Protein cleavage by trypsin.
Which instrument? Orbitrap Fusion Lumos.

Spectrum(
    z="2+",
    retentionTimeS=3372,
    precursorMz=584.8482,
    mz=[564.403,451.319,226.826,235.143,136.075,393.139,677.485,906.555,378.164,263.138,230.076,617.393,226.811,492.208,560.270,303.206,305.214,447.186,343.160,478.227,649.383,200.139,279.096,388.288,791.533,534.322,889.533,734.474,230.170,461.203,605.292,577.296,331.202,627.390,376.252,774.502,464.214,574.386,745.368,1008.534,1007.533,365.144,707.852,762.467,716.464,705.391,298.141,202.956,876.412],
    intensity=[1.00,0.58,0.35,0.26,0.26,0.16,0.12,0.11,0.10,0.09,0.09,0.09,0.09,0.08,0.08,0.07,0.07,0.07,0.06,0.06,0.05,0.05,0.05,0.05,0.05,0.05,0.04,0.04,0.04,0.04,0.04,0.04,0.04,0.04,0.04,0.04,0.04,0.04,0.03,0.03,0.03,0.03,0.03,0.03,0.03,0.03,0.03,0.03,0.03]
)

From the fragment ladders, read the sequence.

Taking the precursor at m/z 584.8482 with its charge of 2+, we get a neutral mass of 1167.682 Da.

Start at 19.018 (water plus a proton) and follow the y series from the C-terminus:
y1 451.319: +432.301 = K(+304.21)
y2 564.403: +113.084 = L/I
y3 677.485: +113.082 = L/I
y4 791.533: +114.048 = N
y5 906.555: +115.022 = D
Step from the final y ion to the whole peptide (MH+): 262.13 = a gap that could be V + Y

The b-ion series, read from the N-terminus, with a start of 1.007 (one proton):
b2 263.138: +262.131 = a gap that could be V + Y
b3 378.164: +115.026 = D
b4 492.208: +114.044 = N
b5 605.292: +113.084 = L/I
From the last b ion up to MH+ less water: 545.39 = a gap that could be K(+304.21) + L/I

What the steps support is [262.131 Da]DNLLK[+304.2071]; they leave the rest open. Leu and Ile weigh the same, so both are written L.

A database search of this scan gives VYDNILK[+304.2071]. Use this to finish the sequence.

262.131: VY, 262.132 by calculation
Total: 1167.682 Da calculated, 1167.682 Da from the precursor.

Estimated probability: 98%
Matched peaks: 564.403: y2+; 451.319: y1+; 235.143: a2+; 136.075: imm. Y; 393.139: YDN internal; 677.485: y3+; 906.555: y5+; 378.164: b3+; 263.138: b2+; 230.076: DN internal; 492.208: b4+; 305.214: cleaved tag; 343.160: DNI internal; 279.096: YD internal; 791.533: y4+; 889.533: y5-NH3+; 605.292: b5+; 577.296: a5+; 774.502: y4-NH3+; 464.214: a4+